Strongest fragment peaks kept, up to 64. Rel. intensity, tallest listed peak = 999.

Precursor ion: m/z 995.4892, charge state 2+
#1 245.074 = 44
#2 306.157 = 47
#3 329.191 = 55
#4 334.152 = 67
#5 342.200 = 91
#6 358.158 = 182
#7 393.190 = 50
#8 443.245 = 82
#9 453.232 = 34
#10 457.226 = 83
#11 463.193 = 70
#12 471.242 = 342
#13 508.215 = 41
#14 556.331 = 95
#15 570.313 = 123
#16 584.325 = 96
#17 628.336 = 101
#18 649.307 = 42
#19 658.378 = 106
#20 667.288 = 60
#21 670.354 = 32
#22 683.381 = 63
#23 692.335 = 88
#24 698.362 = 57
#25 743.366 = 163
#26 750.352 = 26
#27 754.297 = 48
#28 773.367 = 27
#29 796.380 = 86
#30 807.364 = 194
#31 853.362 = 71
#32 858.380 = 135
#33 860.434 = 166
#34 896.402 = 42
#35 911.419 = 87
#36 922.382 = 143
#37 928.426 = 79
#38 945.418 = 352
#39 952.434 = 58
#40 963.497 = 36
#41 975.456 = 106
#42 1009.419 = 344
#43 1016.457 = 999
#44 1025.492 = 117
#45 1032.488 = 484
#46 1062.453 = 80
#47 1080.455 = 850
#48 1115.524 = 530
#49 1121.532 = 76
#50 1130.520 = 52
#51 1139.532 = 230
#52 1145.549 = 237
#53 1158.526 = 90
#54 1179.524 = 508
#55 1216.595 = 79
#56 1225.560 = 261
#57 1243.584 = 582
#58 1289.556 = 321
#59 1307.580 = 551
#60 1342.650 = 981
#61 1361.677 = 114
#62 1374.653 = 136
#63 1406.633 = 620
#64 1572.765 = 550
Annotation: 393.190: y3, 508.215: y4, 692.335: y6, 807.364: y7, 922.382: y8, 1009.419: y9, 1080.455: y10, 1179.524: y11, 1307.580: y12, 342.200: b3, 471.242: b4, 584.325: b5, 329.191: y3-CH4SO, 628.336: y6-CH4SO, 743.366: y7-CH4SO, 945.418: y9-CH4SO, 1016.457: y10-CH4SO, 1062.453: y10-H2O, 1115.524: y11-CH4SO, 1243.584: y12-CH4SO, 1342.650: y13-CH4SO, 453.232: b4-H2O, 443.245: a4, 556.331: a5, 358.158: int LDE, 457.226: int DEIV
Likeliest peptide: ILDEIVQVASDDAIDM(ox)AR, probability 99%
Calculated monoisotopic mass: 1988.9725 Da | Error: -4.3 ppm | Matched intensity: 60% | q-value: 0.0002 | Source protein: Cysteine synthase (A6XGU8) | Location: 13-30 | Neutral mass: 1988.964 Da | Order taken from the database: I1-D3, A13-I14, M16-R18

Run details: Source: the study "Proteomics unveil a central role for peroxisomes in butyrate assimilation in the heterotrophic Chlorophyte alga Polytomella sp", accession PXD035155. Derived from Polytomella sp. SAG 198.80. Sample conditions: strain: SAG 198.80; material: cells; medium: HAP medium with acetate (1 gC/L); time: exponential growth phase. Protease used: trypsin. The instrument used was Q Exactive HF.